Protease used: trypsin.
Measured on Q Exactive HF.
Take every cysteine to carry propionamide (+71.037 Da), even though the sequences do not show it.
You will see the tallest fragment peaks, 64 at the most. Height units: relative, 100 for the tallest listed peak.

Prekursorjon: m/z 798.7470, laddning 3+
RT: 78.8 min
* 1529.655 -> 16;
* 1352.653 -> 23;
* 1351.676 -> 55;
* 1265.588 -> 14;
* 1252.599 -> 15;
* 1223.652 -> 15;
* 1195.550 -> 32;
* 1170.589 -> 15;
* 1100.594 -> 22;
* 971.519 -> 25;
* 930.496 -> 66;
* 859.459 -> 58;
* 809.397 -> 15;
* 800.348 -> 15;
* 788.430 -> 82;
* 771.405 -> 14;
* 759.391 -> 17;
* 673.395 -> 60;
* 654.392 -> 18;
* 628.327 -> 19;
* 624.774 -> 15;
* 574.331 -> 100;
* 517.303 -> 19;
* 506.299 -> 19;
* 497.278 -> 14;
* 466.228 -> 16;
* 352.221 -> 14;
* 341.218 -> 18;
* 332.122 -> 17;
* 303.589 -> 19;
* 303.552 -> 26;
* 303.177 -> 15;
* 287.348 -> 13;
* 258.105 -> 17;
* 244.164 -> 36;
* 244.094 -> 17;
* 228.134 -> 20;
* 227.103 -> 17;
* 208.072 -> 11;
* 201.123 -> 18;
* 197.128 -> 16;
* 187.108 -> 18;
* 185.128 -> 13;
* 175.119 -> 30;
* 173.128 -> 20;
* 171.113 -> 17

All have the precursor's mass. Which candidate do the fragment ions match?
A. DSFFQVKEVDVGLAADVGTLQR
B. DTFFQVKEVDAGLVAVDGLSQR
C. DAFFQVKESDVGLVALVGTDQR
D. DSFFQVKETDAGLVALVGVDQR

A - DSFFQVKEVDVGLAADVGTLQR. In terms of matched b and y ions, the counts are 11 for A, 2 for B, 4 for C and 2 for D.

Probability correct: 99%
Assigned peaks: 171.11 -> internal-GL, 175.12 -> y1, 185.13 -> internal-LA, 228.13 -> internal-QV, 258.11 -> internal-AAD, 303.18 -> y2, 332.12 -> b3-H2O, 341.22 -> internal-VGLA, 517.30 -> y4, 574.33 -> y5, 673.40 -> y6, 759.39 -> b14-H2O^2+, 771.41 -> y7-NH3, 788.43 -> y7, 859.46 -> y8, 930.50 -> y9, 1100.59 -> y11, 1195.55 -> b10, 1351.68 -> b12